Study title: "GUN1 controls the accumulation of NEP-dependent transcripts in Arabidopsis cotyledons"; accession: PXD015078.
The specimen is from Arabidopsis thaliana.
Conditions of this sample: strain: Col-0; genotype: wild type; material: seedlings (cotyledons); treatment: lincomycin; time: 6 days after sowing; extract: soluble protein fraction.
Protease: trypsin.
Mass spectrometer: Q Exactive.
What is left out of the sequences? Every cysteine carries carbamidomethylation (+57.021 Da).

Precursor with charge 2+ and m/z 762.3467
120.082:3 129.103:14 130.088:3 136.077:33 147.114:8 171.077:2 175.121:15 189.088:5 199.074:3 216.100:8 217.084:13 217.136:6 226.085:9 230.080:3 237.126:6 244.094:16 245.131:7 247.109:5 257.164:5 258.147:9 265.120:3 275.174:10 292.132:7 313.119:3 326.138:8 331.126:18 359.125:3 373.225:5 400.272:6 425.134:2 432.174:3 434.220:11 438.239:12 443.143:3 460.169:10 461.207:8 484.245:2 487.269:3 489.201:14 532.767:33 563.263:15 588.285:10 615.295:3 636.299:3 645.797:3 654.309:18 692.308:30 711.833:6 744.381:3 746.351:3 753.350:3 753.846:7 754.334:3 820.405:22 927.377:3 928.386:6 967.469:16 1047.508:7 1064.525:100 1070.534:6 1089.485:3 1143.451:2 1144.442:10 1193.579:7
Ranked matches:
- TDNEPFKEEMQR, 0.99
Molecular formula: C63H98N18O24S
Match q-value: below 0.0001
Fragment assignments:
ion	m/z
imm F	120.082
y1	175.121
a2	189.088
b2-18	199.074
internal-NE-28	216.100
b2	217.084
internal-PF-28	217.136
internal-NE-18	226.085
internal-DN	230.080
internal-NE	244.094
internal-PF	245.131
internal-KE	258.147
b3-18	313.119
b3	331.126
internal-DNE	359.125
internal-PFK	373.225
a4	432.174
y3	434.220
b4-17	443.143
b4	460.169
y7^2+	484.245
y8^2+	532.767
y4	563.263
y9-18^2+	588.285
y10-17^2+	645.797
y10^2+	654.309
y5	692.308
y11^2+	711.833
precursor-18^2+	753.350
precursor-17^2+	753.846
y6	820.405
y7	967.469
y8-17	1047.508
y8	1064.525
y9	1193.579